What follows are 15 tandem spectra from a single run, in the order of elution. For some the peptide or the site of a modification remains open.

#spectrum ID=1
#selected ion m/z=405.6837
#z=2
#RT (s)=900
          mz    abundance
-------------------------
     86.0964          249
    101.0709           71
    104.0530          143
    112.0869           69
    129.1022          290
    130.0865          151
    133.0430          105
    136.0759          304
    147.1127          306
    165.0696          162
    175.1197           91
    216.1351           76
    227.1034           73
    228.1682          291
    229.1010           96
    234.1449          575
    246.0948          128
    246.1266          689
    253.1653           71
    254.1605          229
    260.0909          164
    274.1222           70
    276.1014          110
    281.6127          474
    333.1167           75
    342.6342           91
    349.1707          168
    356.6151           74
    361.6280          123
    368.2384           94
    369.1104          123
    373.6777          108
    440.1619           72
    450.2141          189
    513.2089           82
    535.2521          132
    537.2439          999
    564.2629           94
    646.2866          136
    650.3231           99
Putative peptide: C[+57.0215]LSSMGR
Posterior probability: 0.98
Theoretical neutral mass: 809.3524 Da | Mass error: +0.6 ppm | Share of listed intensity explained: 37% | Stretches of unproven order: S4-G6
Peak assignments: 86.0964 (imm(L/I)), 104.0530 (imm(M)), 112.0869 (imm(R-NH3)), 133.0430 (a1), 175.1197 (y1), 246.1266 (a2), 274.1222 (b2), 276.1014 (int SMG), 450.2141 (y4), 537.2439 (y5), 650.3231 (y6)

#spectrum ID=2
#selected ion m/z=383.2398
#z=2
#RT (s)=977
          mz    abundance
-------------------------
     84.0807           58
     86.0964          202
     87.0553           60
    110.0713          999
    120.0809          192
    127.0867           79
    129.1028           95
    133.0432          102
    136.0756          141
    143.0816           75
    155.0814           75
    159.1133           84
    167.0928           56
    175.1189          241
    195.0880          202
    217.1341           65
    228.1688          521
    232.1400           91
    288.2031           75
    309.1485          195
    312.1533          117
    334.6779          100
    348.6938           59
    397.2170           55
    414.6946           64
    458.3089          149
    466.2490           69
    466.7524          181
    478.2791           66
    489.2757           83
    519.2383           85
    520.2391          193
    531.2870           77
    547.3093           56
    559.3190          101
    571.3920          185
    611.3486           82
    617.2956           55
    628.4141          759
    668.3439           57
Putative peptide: HGIVALR
Posterior probability: 0.99
Theoretical neutral mass: 764.4657 Da | Mass error: -0.9 ppm | Share of listed intensity explained: 47% | Stretches of unproven order: V4-A5
Peak assignments: 86.0964 (imm(L/I)), 110.0713 (imm(H)), 167.0928 (a2), 175.1189 (y1), 195.0880 (b2), 288.2031 (y2), 458.3089 (y4), 478.2791 (b5), 571.3920 (y5), 628.4141 (y6)

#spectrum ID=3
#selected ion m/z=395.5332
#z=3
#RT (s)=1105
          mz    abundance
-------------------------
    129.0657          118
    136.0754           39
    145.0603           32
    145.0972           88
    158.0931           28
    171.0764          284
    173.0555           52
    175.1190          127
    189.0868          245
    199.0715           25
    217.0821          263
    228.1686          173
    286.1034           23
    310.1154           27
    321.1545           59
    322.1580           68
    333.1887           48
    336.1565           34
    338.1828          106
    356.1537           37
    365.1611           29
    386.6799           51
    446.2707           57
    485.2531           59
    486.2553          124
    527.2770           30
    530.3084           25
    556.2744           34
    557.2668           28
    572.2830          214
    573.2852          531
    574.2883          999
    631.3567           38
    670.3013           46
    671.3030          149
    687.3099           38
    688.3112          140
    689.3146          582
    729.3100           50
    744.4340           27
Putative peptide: MGDHLTNIQR
Posterior probability: 0.90
Theoretical neutral mass: 1183.5768 Da | Mass error: +0.8 ppm | Share of listed intensity explained: 5% | Stretches of unproven order: G2-H4, N7-Q9
Peak assignments: 158.0931 (y1-NH3), 175.1190 (y1), 527.2770 (y9^2+), 530.3084 (y4), 631.3567 (y5), 744.4340 (y6)

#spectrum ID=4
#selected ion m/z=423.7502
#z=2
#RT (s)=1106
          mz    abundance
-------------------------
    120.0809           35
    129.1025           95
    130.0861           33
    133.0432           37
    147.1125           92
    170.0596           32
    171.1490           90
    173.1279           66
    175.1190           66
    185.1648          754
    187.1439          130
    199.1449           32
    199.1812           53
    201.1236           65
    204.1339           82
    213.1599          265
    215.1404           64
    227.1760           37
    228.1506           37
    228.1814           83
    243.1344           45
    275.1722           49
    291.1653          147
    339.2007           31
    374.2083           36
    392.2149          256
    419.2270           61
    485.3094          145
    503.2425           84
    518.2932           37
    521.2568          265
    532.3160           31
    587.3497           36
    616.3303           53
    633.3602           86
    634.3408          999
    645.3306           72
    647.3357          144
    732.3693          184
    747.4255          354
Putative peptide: VLLETSGK
Posterior probability: 0.99
Theoretical neutral mass: 845.4858 Da | Mass error: +0.0 ppm | Share of listed intensity explained: 70% | Stretches of unproven order: none
Peak assignments: 129.1025 (y1-H2O), 130.0861 (y1-NH3), 147.1125 (y1), 185.1648 (a2), 199.1812 (int LL-CO), 204.1339 (y2), 213.1599 (b2), 215.1404 (int LE-CO), 227.1760 (int LL), 243.1344 (int LE), 291.1653 (y3), 392.2149 (y4), 503.2425 (y5-H2O), 521.2568 (y5), 616.3303 (y6-H2O), 634.3408 (y6), 747.4255 (y7)

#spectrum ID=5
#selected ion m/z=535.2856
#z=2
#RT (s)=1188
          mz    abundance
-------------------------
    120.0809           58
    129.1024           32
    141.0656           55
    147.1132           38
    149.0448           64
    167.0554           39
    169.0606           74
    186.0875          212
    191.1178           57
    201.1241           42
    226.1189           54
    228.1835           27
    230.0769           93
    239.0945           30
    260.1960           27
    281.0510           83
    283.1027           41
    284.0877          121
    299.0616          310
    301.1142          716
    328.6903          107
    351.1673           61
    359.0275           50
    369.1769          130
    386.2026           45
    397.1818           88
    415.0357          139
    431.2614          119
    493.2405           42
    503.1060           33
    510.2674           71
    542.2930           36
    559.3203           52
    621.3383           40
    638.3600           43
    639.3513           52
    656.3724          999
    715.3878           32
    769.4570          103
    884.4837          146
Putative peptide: ANDLPQGNLK
Posterior probability: 0.99
Theoretical neutral mass: 1068.5564 Da | Mass error: +0.3 ppm | Share of listed intensity explained: 71% | Stretches of unproven order: A1-N2, G7-N8
Peak assignments: 129.1024 (y1-H2O), 147.1132 (y1), 169.0606 (b2-NH3), 186.0875 (b2), 226.1189 (int PQ), 230.0769 (int ND), 260.1960 (y2), 283.1027 (b3-H2O), 284.0877 (b3-NH3), 301.1142 (b3), 328.6903 (y6^2+), 397.1818 (int PQGN), 431.2614 (y4), 493.2405 (b5-H2O), 510.2674 (int PQGNL), 542.2930 (y5-NH3), 559.3203 (y5), 639.3513 (y6-NH3), 656.3724 (y6), 769.4570 (y7), 884.4837 (y8)

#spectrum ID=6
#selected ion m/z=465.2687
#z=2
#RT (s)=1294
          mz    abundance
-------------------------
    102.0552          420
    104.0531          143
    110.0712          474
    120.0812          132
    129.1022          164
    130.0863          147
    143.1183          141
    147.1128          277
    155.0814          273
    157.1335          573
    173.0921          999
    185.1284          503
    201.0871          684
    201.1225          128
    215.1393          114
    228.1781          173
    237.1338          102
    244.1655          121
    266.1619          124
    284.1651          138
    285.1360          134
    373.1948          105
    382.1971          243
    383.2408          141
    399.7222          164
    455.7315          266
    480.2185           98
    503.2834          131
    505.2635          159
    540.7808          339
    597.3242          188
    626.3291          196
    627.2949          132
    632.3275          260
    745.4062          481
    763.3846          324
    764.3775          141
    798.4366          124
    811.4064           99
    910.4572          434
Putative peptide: ALIEQEVK
Posterior probability: 0.98
Theoretical neutral mass: 928.5229 Da | Mass error: -0.1 ppm | Share of listed intensity explained: 30% | Stretches of unproven order: A1-L2, Q5-V7
Peak assignments: 102.0552 (imm(E)), 129.1022 (y1-H2O), 130.0863 (y1-NH3), 147.1128 (y1), 157.1335 (a2), 185.1284 (b2), 503.2834 (y4), 632.3275 (y5), 745.4062 (y6)
Likely interfering peptide: AELAVFHQDVHK (3+), giving 201.0871 (b2), 383.2408 (y3), 626.3291 (y5), 763.3846 (y6), 910.4572 (y7)

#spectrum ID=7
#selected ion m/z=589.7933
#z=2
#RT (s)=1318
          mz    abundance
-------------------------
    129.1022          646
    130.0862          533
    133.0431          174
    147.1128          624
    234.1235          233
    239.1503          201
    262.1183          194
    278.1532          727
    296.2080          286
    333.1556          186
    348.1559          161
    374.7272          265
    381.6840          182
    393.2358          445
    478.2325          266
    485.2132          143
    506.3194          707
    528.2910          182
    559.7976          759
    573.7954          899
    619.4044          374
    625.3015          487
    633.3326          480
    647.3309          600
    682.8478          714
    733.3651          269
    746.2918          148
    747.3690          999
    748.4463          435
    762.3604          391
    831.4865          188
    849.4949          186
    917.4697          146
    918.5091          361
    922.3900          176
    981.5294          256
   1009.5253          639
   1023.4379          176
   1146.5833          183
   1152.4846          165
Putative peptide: NFAIQTGENGK
Posterior probability: 0.90
Theoretical neutral mass: 1177.5728 Da | Mass error: -0.6 ppm | Share of listed intensity explained: 17% | Stretches of unproven order: N1-F2, I4-G10
Peak assignments: 129.1022 (y1-H2O), 130.0862 (y1-NH3), 147.1128 (y1), 234.1235 (a2), 262.1183 (b2), 333.1556 (b3), 917.4697 (y9)

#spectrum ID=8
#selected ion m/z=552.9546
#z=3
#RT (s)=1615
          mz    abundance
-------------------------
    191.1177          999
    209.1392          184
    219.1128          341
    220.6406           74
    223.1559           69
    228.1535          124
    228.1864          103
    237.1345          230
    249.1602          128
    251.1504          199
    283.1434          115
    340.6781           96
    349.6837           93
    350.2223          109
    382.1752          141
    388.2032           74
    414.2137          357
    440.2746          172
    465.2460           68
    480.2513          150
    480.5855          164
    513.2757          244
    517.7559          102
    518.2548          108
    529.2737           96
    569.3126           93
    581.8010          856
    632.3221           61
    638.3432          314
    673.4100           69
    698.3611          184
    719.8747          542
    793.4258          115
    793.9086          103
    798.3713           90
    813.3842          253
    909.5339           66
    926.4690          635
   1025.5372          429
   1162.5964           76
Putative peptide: AFYLHVLDEEHRK
Posterior probability: 0.99
Theoretical neutral mass: 1655.8420 Da | Mass error: -0.0 ppm | Share of listed intensity explained: 83% | Stretches of unproven order: H11-K13
Peak assignments: 191.1177 (a2), 209.1392 (int HV-CO), 219.1128 (b2), 220.6406 (y3^2+), 223.1559 (int LH-CO), 237.1345 (int HV), 251.1504 (int LH), 340.6781 (y5-H2O^2+), 349.6837 (y5^2+), 382.1752 (b3), 414.2137 (int YLH), 440.2746 (y3), 465.2460 (int HVLD), 480.2513 (b8^2+), 513.2757 (y8^2+), 529.2737 (y12^3+), 569.3126 (y4), 581.8010 (y9^2+), 632.3221 (b5), 638.3432 (y10^2+), 698.3611 (y5), 719.8747 (y11^2+), 813.3842 (y6), 926.4690 (y7), 1025.5372 (y8), 1162.5964 (y9)

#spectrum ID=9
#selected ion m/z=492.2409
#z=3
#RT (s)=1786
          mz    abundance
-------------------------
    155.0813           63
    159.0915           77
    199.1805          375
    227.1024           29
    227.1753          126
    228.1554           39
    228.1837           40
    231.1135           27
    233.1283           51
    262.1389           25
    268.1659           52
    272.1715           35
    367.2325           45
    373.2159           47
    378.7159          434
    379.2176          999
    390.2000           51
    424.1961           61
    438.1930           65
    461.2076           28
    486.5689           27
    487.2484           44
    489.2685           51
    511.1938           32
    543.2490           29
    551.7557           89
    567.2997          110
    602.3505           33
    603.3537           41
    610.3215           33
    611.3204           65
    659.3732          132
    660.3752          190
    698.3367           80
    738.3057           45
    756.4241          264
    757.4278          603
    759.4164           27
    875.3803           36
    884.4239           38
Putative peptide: [-17.0265]-QFDHLNHLNPEK
Posterior probability: 0.90
Theoretical neutral mass: 1473.7001 Da | Mass error: +0.5 ppm | Share of listed intensity explained: 7% | Stretches of unproven order: Q1-H4, L5-H7, P10-K12
Peak assignments: 231.1135 (a2), 438.1930 (b7^2+), 486.5689 (precursor-NH3^3+), 487.2484 (y4), 511.1938 (b4), 551.7557 (b9^2+), 875.3803 (b7)
Likely interfering peptide: ILPGLVQDK (2+), giving 227.1753 (b2), 262.1389 (y2), 390.2000 (y3), 489.2685 (y4), 602.3505 (y5), 659.3732 (y6), 756.4241 (y7)

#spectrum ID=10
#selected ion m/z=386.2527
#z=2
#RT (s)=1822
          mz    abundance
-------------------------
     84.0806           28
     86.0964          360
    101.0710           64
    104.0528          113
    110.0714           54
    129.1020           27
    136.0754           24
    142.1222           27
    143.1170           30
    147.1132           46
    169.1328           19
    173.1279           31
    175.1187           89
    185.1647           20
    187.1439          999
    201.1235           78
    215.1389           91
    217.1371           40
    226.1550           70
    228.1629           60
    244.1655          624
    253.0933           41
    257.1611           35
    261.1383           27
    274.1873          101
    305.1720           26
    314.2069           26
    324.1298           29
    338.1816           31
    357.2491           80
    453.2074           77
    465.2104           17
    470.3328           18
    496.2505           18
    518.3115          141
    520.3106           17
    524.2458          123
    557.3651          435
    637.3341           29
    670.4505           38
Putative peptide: TISLLPK
Posterior probability: 0.99
Theoretical neutral mass: 770.4902 Da | Mass error: +0.9 ppm | Share of listed intensity explained: 68% | Stretches of unproven order: none
Peak assignments: 84.0806 (imm(K-NH3)), 86.0964 (imm(L/I)), 129.1020 (y1-H2O), 147.1132 (y1), 187.1439 (a2), 215.1389 (b2), 226.1550 (y2-H2O), 244.1655 (y2), 314.2069 (int ISL), 357.2491 (y3), 470.3328 (y4), 557.3651 (y5), 670.4505 (y6)
Likely interfering peptide: SLHDAIMIVR (3+), giving 175.1187 (y1), 201.1235 (b2), 274.1873 (y2), 338.1816 (b3), 453.2074 (b4), 518.3115 (y4), 524.2458 (b5), 637.3341 (b6)

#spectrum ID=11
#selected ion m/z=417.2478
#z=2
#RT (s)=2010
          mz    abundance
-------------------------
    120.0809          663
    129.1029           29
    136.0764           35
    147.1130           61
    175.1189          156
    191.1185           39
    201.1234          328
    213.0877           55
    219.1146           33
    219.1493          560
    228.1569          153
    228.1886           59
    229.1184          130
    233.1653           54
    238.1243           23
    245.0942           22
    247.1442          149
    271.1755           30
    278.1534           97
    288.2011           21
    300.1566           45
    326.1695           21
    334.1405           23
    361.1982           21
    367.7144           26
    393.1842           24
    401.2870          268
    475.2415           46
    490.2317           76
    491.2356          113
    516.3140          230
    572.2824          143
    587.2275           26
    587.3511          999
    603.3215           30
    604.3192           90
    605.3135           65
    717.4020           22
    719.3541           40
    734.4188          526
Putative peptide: VFADLIR
Posterior probability: 0.99
Theoretical neutral mass: 832.4807 Da | Mass error: +0.4 ppm | Share of listed intensity explained: 76% | Stretches of unproven order: none
Peak assignments: 120.0809 (imm(F)), 175.1189 (y1), 191.1185 (int FA-CO), 201.1234 (int DL-CO), 219.1146 (int FA), 219.1493 (a2), 229.1184 (int DL), 247.1442 (b2), 271.1755 (y2-NH3), 288.2011 (y2), 300.1566 (int ADL), 334.1405 (int FAD), 367.7144 (y6^2+), 401.2870 (y3), 516.3140 (y4), 587.3511 (y5), 734.4188 (y6)

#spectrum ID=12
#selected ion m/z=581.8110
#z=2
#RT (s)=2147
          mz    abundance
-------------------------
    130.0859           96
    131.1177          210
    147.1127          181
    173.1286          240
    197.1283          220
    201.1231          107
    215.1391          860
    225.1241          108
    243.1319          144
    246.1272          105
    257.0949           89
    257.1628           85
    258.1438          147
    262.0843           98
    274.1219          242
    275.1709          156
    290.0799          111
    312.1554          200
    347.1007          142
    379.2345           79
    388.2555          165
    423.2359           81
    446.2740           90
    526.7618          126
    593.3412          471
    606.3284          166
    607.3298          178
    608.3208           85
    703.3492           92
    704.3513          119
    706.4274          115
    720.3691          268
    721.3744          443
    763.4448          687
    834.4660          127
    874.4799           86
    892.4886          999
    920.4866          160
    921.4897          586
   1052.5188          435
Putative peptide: ELSLNSMLQK
Posterior probability: 0.99
Theoretical neutral mass: 1161.6064 Da | Mass error: +0.9 ppm | Share of listed intensity explained: 31% | Stretches of unproven order: E1-L2, S3-L4, S6-M7
Peak assignments: 130.0859 (y1-NH3), 147.1127 (y1), 215.1391 (a2), 225.1241 (b2-H2O), 243.1319 (b2), 257.1628 (y2-H2O), 258.1438 (y2-NH3), 275.1709 (y2), 312.1554 (b3-H2O), 388.2555 (y3), 606.3284 (y5), 703.3492 (y6-NH3), 720.3691 (y6), 920.4866 (y8)

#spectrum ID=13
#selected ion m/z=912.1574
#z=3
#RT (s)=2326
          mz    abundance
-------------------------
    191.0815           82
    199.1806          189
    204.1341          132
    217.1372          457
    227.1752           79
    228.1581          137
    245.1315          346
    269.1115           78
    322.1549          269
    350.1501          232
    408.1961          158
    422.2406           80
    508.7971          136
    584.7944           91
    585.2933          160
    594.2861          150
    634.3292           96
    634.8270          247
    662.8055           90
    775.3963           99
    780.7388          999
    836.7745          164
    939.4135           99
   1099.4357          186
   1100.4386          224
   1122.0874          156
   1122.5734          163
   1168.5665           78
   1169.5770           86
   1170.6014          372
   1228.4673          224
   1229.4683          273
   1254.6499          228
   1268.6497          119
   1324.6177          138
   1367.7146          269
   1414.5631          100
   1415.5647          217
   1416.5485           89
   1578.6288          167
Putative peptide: LIPAPPLDRVPLQPDFKDDQFQGK
Posterior probability: 0.60
Peak assignments: 199.1806 (a2), 204.1341 (y2), 227.1752 (b2), 662.8055 (y11^2+), 1170.6014 (y20^2+), 1254.6499 (y22^2+), 1324.6177 (y11)
Likely interfering peptide: MIYWEC[+57.0215]TEDGDAFGK (2+), giving 245.1315 (b2), 408.1961 (b3), 422.2406 (y4), 594.2861 (y6), 1099.4357 (y10), 1228.4673 (b9), 1414.5631 (y12)

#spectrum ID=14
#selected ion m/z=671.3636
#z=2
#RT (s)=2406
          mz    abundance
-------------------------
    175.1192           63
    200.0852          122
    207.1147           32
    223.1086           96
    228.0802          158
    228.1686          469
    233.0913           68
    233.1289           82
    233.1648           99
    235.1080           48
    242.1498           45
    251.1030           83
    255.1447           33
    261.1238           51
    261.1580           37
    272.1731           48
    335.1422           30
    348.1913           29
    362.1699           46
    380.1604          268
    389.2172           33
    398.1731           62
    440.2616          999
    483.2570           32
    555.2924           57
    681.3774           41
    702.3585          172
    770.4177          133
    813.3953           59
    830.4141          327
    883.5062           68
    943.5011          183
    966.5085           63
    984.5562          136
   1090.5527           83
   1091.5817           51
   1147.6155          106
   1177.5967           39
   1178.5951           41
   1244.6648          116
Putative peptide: PPYTIVYFSVR
Posterior probability: 0.90
Theoretical neutral mass: 1340.7129 Da | Mass error: -0.2 ppm | Share of listed intensity explained: 13% | Stretches of unproven order: V6-V10
Peak assignments: 175.1192 (y1), 770.4177 (y6), 883.5062 (y7), 984.5562 (y8), 1147.6155 (y9), 1244.6648 (y10)

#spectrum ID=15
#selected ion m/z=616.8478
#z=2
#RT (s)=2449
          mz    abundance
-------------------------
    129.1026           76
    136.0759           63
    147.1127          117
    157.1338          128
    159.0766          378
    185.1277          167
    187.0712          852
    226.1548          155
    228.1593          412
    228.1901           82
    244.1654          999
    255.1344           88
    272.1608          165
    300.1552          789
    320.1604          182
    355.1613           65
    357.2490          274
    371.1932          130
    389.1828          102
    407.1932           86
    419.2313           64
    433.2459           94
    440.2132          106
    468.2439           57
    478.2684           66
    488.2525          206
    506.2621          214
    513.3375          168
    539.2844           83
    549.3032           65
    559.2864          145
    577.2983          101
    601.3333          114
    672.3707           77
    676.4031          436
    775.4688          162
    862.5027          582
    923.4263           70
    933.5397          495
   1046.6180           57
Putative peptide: DALASVYGVIPK
Posterior probability: 0.99
Theoretical neutral mass: 1231.6812 Da | Mass error: -0.2 ppm | Share of listed intensity explained: 79% | Stretches of unproven order: D1-A2, G8-V9
Peak assignments: 129.1026 (y1-H2O), 136.0759 (imm(Y)), 147.1127 (y1), 157.1338 (int AL-CO), 159.0766 (a2), 185.1277 (int AL), 187.0712 (b2), 226.1548 (y2-H2O), 244.1654 (y2), 272.1608 (a3), 300.1552 (b3), 320.1604 (int VYG), 357.2490 (y3), 371.1932 (b4), 407.1932 (int SVYG), 419.2313 (int VYGV), 433.2459 (int YGVI), 440.2132 (b5-H2O), 513.3375 (y5), 539.2844 (b6-H2O), 676.4031 (y6), 775.4688 (y7), 862.5027 (y8), 933.5397 (y9), 1046.6180 (y10)

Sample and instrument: The biological source of the sample is Equus caballus. Sample conditions: material: spermatozoa (semen pellet). Proteins were digested with trypsin. Acquisition details: instrument Q Exactive HF, fragmentation HCD.